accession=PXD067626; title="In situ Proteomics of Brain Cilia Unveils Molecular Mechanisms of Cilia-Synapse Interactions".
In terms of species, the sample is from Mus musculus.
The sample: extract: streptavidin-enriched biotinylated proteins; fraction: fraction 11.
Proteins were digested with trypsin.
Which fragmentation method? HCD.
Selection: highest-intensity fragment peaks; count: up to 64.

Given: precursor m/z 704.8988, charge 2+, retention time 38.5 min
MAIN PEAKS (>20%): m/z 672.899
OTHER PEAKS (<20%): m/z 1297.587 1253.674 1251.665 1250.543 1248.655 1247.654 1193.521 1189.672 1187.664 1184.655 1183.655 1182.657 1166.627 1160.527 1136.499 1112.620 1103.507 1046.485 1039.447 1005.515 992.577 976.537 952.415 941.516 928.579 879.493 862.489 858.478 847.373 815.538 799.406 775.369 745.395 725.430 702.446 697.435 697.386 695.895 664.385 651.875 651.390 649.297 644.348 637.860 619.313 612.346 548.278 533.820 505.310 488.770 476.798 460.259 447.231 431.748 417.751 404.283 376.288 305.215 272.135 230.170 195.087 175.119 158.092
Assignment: [TMTpro]-VM[Oxidation]LTNIQNR [90%]
Molecular formula: C53[13C]7H106N16[15N]2O18S
Calculated monoisotopic mass: 1407.7829 Da
Mass error: +0.1 ppm
Share of listed intensity explained: 49%
Backbone bonds with an ion: 7 of 8
Protein match: Tetratricopeptide repeat protein 7B (Ttc7b, E9Q6P5)
Labelled peaks: 175.119 y1 +R, 644.348 y5, 745.395 y6 +T, 858.478 y7 +L, 1005.515 y8 +M[Oxidation], 404.283 b1 +[TMTpro]-V, 879.493 b5, 992.577 b6 +I, 158.092 y1-NH3, 272.135 y2-NH3, 941.516 y8-CH4SO, 928.579 b6-CH4SO, 376.288 a1, 672.899 precursor-CH4SO++, 695.895 precursor-H2O++, 305.215 whole tag